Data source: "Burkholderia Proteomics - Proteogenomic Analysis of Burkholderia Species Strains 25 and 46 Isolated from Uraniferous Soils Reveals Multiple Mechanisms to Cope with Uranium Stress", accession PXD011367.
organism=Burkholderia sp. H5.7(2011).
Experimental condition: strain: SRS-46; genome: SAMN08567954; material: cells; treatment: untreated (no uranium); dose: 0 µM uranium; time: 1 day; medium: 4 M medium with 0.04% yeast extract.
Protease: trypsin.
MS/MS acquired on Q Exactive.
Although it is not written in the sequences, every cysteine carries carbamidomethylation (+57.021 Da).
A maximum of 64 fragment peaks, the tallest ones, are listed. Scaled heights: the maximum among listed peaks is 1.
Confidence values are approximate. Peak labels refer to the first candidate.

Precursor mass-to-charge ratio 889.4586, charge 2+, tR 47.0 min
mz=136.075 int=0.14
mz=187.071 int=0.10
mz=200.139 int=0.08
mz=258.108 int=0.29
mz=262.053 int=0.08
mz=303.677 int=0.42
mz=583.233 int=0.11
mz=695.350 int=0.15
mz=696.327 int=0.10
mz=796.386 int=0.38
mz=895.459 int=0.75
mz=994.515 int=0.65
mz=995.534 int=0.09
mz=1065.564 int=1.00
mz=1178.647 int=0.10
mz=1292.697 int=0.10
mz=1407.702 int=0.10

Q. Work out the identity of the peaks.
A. 695.350 [y6], 796.386 [y7 +T], 895.459 [y8 +V], 994.515 [y9 +V], 1065.564 [y10 +A], 1178.647 [y11 +L], 1292.697 [y12 +N], 1407.702 [y13 +D], 187.071 [b2 +GE], 258.108 [b3 +A], 583.233 [b6-NH3], 696.327 [b7-NH3]

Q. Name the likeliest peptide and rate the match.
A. GEALDNLAVVTSFQASR (near certain)

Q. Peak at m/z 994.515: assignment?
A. m/z 994.515 is assigned as y9, that is, the last 9 residues (VVTSFQASR), charge 1+.

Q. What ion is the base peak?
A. m/z: 1065.564 | Ion: y10 | Description: the last 10 residues (AVVTSFQASR), charge 1+

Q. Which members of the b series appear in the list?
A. b2 and b3.

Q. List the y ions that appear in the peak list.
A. y6, y7, y8, y9, y10, y11, y12 and y13.